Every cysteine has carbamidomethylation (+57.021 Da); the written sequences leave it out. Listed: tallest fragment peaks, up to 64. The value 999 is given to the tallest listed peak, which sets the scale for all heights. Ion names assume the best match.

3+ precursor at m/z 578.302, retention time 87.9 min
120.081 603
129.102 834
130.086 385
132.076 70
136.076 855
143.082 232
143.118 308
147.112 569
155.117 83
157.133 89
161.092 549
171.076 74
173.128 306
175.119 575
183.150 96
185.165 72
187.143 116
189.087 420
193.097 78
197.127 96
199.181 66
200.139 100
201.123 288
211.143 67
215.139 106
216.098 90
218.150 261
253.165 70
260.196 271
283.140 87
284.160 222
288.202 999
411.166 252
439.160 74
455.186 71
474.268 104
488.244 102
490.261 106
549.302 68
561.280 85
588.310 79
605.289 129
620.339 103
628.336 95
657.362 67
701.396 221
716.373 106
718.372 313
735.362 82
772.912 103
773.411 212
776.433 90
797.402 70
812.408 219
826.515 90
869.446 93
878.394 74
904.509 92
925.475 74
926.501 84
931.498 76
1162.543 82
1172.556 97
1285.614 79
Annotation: 147.112 = y1 +K; 260.196 = y2 +L; 549.302 = y5 +SAM; 620.339 = y6 +A; 735.362 = y7 +D; 1162.543 = y12; 716.373 = y14(2+) +LR; 772.912 = y15(2+) +I; 189.087 = b2 +TS; 129.102 = y1-18; 130.086 = y1-17; 171.076 = b2-18; 284.160 = b3-18; 161.092 = a2
Call: TSILRPGGSEDASAMLK
Conf.: 99%
PTMs: none | Elemental formula: C72H125N21O26S | Theoretical neutral mass: 1731.8825 Da | Share of listed intensity explained: 31% | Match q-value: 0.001 | Source protein: Thimet oligopeptidase (Thop1, Q8C1A5) | Protein positions: 643-659

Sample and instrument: Source species: Mus musculus. Experimental condition: material: whole brain lysate immunoprecipitate; treatment: anti-Gαo IP, GDP; dose: 100 µM nucleotide; extract: gel plug in-gel tryptic digest. Digestion protease: trypsin. Recorded on Q Exactive Plus.